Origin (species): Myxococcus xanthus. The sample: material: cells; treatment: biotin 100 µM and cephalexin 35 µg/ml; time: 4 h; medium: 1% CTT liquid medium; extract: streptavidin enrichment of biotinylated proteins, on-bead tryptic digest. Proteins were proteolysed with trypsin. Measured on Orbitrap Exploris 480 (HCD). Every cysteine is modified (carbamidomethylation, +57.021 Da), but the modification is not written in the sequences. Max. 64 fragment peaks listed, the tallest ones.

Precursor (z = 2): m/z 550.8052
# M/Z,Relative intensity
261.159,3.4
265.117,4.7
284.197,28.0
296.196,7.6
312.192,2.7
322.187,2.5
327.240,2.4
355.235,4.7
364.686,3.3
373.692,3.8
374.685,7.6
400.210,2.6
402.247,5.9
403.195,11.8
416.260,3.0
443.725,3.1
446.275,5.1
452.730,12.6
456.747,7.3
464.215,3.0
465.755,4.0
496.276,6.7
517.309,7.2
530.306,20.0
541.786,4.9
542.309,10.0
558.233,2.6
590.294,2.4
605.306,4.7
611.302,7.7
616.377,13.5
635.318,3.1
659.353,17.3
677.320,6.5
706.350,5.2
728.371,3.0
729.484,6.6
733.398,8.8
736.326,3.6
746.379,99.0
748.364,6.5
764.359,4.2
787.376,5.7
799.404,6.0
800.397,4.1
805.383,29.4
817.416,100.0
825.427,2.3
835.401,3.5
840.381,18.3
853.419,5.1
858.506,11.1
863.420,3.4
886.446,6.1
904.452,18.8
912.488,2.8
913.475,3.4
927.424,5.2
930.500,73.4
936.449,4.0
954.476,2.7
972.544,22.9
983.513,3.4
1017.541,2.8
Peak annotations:
y3 +NLR	402.247
y4 +Q	530.306
y5 +E	659.353
y6 +S	746.379
y6^2	373.692
y7 +A	817.416
y8 +L	930.500
y8^2	465.755
b3 +AVL	284.197
b4 +A	355.235
y6-H2O	728.371
y6-H2O^2	364.686
y7-H2O	799.404
y7-NH3	800.397
y7-H2O^2	400.210
y8-H2O	912.488
y8-NH3	913.475
y8-H2O^2	456.747
a4	327.240
Plausible peptides:
1) AVLASEQNLR, probability 99%
Chemical formula: C46H81N15O16
Calculated monoisotopic mass: 1099.5986 Da
Bond coverage: 6 of 9
Source protein: Large ribosomal subunit protein bL9 (rplI, Q1D289)
Taxon: Myxococcus xanthus
Residues the ladder does not order: A1-V2, N8-R10
Probably co-isolated: KNEIVTGIAR/2 at m/z 550.82, with y4 416.260, y5 517.309, y6 616.377, y8 858.506, y9 972.544